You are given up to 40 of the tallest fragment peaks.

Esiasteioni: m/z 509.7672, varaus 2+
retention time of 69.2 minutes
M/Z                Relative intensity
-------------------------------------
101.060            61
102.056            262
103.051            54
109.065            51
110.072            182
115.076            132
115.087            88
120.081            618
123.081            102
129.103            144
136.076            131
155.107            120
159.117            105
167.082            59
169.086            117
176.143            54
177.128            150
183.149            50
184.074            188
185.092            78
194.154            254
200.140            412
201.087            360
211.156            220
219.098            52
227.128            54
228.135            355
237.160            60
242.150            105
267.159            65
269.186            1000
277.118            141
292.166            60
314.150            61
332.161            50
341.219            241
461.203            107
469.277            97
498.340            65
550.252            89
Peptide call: NLLQPSFEA [0.98]
PTMs: none; Molecular formula: C46H71N11O15; Calculated mass: 1017.5131 Da; Cleavages seen: 4 of 8; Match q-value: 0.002; Protein's organism: Mus musculus; Observed mass: 1017.520 Da; Residues the ladder does not order: N1-L2, P5-F7, E8-A9
Assigned peaks:
102.056 → E immonium
120.081 → F immonium
200.140 → a2
201.087 → y2-18
219.098 → y2
228.135 → b2
314.150 → PSF-18 internal
332.161 → PSF internal
341.219 → b3
461.203 → PSFE internal
469.277 → b4
550.252 → y5

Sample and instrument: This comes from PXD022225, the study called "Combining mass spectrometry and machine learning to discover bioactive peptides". The origin of the sample is Mus musculus. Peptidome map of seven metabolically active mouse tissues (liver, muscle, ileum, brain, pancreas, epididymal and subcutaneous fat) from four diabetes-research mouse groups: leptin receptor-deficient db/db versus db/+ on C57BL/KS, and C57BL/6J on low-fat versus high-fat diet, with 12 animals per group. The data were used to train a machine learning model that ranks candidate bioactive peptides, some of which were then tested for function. Conditions of this sample: material: brain; strain: C57BL/KS; genotype: Lepr db/+; health: lean control; time: age 15 weeks. The peptides were measured without protease digestion. Spectra were acquired by HCD fragmentation.